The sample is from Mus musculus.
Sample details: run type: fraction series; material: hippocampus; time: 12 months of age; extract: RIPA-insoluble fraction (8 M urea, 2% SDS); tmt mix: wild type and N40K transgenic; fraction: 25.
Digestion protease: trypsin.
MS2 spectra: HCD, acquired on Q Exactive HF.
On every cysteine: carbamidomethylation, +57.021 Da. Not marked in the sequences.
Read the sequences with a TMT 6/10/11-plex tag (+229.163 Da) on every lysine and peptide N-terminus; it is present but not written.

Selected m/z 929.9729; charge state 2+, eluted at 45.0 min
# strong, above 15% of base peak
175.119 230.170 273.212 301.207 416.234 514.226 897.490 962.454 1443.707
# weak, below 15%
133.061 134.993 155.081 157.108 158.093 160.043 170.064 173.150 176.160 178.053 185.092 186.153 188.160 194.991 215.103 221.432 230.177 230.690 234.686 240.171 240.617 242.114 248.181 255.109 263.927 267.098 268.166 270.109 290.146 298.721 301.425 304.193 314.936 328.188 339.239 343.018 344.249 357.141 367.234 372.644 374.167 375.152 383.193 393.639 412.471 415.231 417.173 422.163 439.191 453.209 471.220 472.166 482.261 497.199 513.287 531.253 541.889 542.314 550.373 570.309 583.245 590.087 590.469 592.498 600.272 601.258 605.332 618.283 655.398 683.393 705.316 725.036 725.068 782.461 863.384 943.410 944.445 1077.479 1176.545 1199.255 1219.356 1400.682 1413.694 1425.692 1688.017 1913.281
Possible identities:
#1 ADPGLVDVGTSSPGSDR - 99%
Molecular formula: C74[13C]4H128N21[15N]O30
Mass error: +2.2 ppm
Share of listed intensity explained: 79%
Observed mass: 1857.931 Da
Residues the ladder does not order: G9-T10, P13-S15
Assigned peaks: 155.081 is internal PG; 157.108 is y1-H2O; 158.093 is y1-NH3; 175.119 is y1; 185.092 is internal SP; 215.103 is internal VD; 230.170 is whole tag; 242.114 is internal SPG; 268.166 is internal PGL; 270.109 is internal DPG; 273.212 is a1; 290.146 is y2; 301.207 is b1; 328.188 is internal LVD; 357.141 is internal PGSD; 367.234 is internal PGLV; 383.193 is internal DPGL; 416.234 is b2; 417.173 is y4-NH3; 482.261 is internal PGLVD; 513.287 is b3; 514.226 is y5-NH3; 531.253 is y5; 542.314 is a4; 570.309 is b4; 600.272 is y6-H2O; 601.258 is y6-NH3; 618.283 is y6; 655.398 is a5; 683.393 is b5; 705.316 is y7; 782.461 is b6; 863.384 is y9; 897.490 is b7; 944.445 is y10-H2O; 962.454 is y10; 1077.479 is y11; 1176.545 is y12; 1425.692 is y15-H2O; 1443.707 is y15